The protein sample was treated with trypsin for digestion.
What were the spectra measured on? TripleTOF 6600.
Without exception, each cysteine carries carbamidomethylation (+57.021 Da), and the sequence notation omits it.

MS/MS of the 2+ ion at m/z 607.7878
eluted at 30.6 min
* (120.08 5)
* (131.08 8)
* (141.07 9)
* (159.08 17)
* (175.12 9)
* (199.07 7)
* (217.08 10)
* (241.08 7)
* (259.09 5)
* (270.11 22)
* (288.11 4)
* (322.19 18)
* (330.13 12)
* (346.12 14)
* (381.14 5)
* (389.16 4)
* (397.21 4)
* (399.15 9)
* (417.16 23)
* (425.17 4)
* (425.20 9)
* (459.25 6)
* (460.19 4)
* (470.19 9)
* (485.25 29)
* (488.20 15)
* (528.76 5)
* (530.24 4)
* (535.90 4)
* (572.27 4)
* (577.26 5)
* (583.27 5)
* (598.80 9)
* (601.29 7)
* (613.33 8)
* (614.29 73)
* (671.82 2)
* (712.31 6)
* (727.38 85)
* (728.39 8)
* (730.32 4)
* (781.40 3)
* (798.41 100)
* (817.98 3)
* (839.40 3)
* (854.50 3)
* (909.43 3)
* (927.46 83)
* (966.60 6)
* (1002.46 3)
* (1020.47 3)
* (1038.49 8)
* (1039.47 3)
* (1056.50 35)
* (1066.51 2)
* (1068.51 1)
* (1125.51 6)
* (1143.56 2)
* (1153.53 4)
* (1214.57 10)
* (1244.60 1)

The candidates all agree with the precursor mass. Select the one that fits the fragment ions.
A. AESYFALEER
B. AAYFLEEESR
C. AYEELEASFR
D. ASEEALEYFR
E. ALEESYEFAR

It is D, ASEEALEYFR. b and y ions matched in the spectrum: 4 for A, 3 for B, 3 for C, 16 for D and 3 for E.

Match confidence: 99%
Fragment ions: 120.08 immonium F, 131.08 a2, 141.07 b2-H2O, 159.08 b2, 175.12 y1, 199.07 int. SE-H2O, 217.08 int. SE, 241.08 int. EE-H2O, 259.09 int. EE, 270.11 b3-H2O, 288.11 b3, 322.19 y2, 330.13 int. EEA, 346.12 int. SEE, 389.16 a4, 399.15 b4-H2O, 417.16 b4, 470.19 b5-H2O, 485.25 y3, 488.20 b5, 528.76 y8++, 572.27 y9++, 583.27 b6-H2O, 601.29 b6, 614.29 y4, 712.31 b7-H2O, 727.38 y5, 730.32 b7, 781.40 y6-NH3, 798.41 y6, 927.46 y7, 1038.49 y8-H2O, 1039.47 y8-NH3, 1056.50 y8, 1125.51 y9-H2O, 1214.57 parent